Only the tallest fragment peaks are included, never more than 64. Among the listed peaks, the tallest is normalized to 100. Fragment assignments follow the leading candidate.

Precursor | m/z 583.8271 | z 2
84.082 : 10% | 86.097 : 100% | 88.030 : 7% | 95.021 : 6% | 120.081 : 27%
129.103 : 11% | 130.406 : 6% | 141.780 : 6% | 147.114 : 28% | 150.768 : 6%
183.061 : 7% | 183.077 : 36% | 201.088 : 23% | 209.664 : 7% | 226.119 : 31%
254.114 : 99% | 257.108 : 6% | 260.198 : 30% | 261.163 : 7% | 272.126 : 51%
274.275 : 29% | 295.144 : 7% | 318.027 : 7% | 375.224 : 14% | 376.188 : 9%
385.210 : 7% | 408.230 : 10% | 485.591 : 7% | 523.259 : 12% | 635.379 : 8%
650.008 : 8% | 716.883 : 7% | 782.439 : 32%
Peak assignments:
* 86.097 = immonium L/I
* 254.114 = b3-H2O
* 272.126 = b3
* 183.077 = b2-H2O
* 260.198 = y2
* 147.114 = y1
* 120.081 = immonium F
* 201.088 = b2
* 375.224 = y3
* 523.259 = int FFLD
* 129.103 = y1-H2O
* 408.230 = int IFF
* 84.082 = immonium K-NH3
* 376.188 = int FLD
* 635.379 = y5
* 385.210 = b4
* 295.144 = int FF
* 261.163 = int IF
Suggested sequence: (ac)-ASAIFFLDLK
Confidence: near certain, 99%
Modified residues: acetylation on the N-terminus
Chemical formula: C57H87N11O15
Precursor error: +1.1 ppm
Bond coverage: 7 of 9
Organism: Sordaria macrospora
Measured neutral mass: 1165.640 Da
Order not fixed by the main ion series: A1-S2, F6-L7

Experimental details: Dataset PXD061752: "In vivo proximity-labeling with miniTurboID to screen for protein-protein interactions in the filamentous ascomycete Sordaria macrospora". The analysed material came from Sordaria macrospora. Sample conditions: material: mycelium, biotin affinity-enriched proteins; medium: Biomalt maize medium. Proteolytic enzyme: trypsin. The mass spectrometer was Q Exactive HF. The peak lists were processed by MaxQuant, which moves fragments of known charge to their 1+ m/z.